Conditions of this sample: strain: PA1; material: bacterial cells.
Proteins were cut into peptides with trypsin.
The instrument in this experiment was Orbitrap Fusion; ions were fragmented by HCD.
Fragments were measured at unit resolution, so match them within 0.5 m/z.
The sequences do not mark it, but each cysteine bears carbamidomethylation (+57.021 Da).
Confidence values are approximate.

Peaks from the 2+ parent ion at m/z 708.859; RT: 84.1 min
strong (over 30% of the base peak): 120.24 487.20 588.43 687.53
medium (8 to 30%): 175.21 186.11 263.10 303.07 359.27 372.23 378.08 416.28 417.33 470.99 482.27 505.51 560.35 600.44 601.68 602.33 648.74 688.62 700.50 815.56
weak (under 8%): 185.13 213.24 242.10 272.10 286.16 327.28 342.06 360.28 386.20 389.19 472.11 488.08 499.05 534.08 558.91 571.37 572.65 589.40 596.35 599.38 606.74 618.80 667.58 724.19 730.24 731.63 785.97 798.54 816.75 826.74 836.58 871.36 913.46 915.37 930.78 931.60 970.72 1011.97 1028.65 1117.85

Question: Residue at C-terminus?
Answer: Arginine, R.

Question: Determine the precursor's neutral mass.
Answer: 1415.703 Da, which is the difference m/z − 1.00728 multiplied by 2.

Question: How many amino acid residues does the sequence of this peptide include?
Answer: It has 12 residues.

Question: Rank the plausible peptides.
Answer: [Gln->pyro-Glu]-QIFDDQVTALQR (confidence 99%)

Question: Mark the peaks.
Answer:
  588.43 y(5)
  120.24 Imm-F
  487.20 b(4) or y(4)
  687.53 y(6)
  303.07 y(2)
  416.28 y(3)
  688.62 y(6) iso1
  175.21 y(1)
  372.23 b(3)
  815.56 y(7)
  602.33 b(5)
  816.75 y(7) iso1
  589.40 y(5) iso1
  798.54 y(7)-NH3
  730.24 b(6)
  286.16 y(2)-NH3
  571.37 y(5)-NH3

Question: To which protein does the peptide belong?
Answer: Sulfate adenylyltransferase subunit 1 (cysN, A9W4X1), residues 50 to 61.

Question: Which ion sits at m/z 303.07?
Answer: It is y(2) at m/z 303.07: the last 2 residues (QR), charge 1+.

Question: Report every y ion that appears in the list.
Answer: y1, y2, y3, y5, y6 and y7.

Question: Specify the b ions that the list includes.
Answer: b3, b5 and b6.